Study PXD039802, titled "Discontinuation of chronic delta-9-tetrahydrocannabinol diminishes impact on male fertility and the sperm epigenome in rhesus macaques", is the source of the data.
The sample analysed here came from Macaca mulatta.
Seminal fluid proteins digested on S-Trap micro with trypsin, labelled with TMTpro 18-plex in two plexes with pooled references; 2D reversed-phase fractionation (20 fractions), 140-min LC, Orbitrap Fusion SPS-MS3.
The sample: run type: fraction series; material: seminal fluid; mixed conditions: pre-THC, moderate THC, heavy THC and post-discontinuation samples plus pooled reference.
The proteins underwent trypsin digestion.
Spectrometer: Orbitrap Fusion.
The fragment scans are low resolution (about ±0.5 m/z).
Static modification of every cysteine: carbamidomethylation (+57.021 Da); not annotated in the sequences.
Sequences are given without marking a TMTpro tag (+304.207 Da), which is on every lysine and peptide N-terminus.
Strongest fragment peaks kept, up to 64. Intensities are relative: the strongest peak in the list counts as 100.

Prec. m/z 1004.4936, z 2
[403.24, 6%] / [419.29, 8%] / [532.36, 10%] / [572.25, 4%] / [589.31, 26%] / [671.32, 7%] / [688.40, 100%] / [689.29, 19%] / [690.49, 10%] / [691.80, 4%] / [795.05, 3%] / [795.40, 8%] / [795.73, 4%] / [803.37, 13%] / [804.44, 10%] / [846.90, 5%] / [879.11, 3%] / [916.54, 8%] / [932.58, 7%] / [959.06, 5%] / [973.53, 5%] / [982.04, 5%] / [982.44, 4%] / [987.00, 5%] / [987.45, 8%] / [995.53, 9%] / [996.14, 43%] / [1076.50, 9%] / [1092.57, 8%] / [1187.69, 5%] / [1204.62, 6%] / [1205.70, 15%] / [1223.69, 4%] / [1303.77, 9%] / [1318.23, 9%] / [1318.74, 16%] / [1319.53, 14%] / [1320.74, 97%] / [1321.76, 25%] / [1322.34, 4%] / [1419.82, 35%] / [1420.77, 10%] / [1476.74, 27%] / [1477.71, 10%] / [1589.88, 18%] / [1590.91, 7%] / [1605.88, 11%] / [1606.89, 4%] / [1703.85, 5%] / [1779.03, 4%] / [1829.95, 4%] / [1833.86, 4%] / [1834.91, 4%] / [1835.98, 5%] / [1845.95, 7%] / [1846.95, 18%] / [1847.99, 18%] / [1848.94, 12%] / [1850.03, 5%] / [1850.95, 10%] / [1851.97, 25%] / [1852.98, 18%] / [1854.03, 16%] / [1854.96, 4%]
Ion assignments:
mz,ion
403.24,y3
419.29,b1
532.36,y4 or b2
589.31,y5
671.32,y6-NH3
688.40,y6
689.29,y6 isotope
690.49,b4
795.40,y14 2+
803.37,y7
916.54,y8
932.58,b6
995.53,p-H2O 2+
1076.50,y9
1092.57,b7
1204.62,y10
1205.70,b8
1303.77,b9-NH3
1318.74,y11
1320.74,b9
1321.76,b9 isotope
1419.82,b10 or y12
1476.74,y13
1477.71,y13 isotope
1589.88,y14
1590.91,y14 isotope
1605.88,b12
1606.89,b12 isotope
1833.86,b14
1834.91,b14 isotope
Interpretation: NLGTNQCLDVGENNR - firm, 99%
Modifications: only the fixed ones; Formula: C74[13C]7H135N25[15N]2O30S; Mass error: -1.9 ppm; Share of listed intensity explained: 64%; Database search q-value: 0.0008; Measured neutral mass: 2006.973 Da; Order taken from the database: G3-T4, G11-E12